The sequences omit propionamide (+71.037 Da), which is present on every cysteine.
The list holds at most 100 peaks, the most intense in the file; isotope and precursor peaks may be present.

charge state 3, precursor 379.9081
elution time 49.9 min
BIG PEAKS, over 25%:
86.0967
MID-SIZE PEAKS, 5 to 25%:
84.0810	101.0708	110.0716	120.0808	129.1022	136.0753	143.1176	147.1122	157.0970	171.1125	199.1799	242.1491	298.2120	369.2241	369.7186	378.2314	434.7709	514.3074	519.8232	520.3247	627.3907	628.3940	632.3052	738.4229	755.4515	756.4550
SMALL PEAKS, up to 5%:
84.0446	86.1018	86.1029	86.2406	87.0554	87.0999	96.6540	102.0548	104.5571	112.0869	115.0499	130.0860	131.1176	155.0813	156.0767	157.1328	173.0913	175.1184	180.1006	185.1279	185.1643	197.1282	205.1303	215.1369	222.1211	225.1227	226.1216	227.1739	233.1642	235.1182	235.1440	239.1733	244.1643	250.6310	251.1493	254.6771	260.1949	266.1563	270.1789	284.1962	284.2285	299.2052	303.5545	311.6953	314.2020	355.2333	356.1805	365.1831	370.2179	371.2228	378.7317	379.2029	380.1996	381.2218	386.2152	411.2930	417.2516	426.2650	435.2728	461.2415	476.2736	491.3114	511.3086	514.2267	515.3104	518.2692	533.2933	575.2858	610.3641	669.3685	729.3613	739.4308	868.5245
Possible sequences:
- VGLIQLNRPK, probability 99%
PTMs: none | Elemental formula: C51H92N16O13 | Intensity explained: 67% | Cleavages seen: 8 of 9 | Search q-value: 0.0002 | Precursor neutral mass: 1136.702 Da
Interpreted peaks: {"147.1122": "y1", "244.1643": "y2", "514.3074": "y4", "627.3907": "y5", "314.2020": "y5^2", "755.4515": "y6", "378.2314": "y6^2", "868.5245": "y7", "434.7709": "y7^2", "491.3114": "y8^2", "519.8232": "y9^2", "157.0970": "b2", "270.1789": "b3", "130.0860": "y1-17", "610.3641": "y5-17", "738.4229": "y6-17", "369.7186": "y6-17^2", "511.3086": "y9-17^2", "129.1022": "a2", "143.1176": "internal GL-28", "171.1125": "internal GL", "199.1799": "internal LI-28", "227.1739": "internal LI", "242.1491": "internal IQ", "284.1962": "internal GLI", "355.2333": "internal LIQ", "84.0446": "immonium Q-17", "84.0810": "immonium K-17", "86.0967": "immonium L/I", "87.0554": "immonium N", "101.0708": "immonium Q", "112.0869": "immonium R-17", "370.2179": "y6-17^2+i", "378.7317": "y6^2+i", "435.2728": "y7^2+i", "515.3104": "y4+i", "520.3247": "y9^2+i", "628.3940": "y5+i", "739.4308": "y6-17+i", "756.4550": "y6+i"}

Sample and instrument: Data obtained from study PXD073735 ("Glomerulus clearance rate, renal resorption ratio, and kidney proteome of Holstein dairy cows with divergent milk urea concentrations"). The sample was sourced from Bos taurus. For digestion, trypsin was used. Note that the instrument was Q Exactive HF.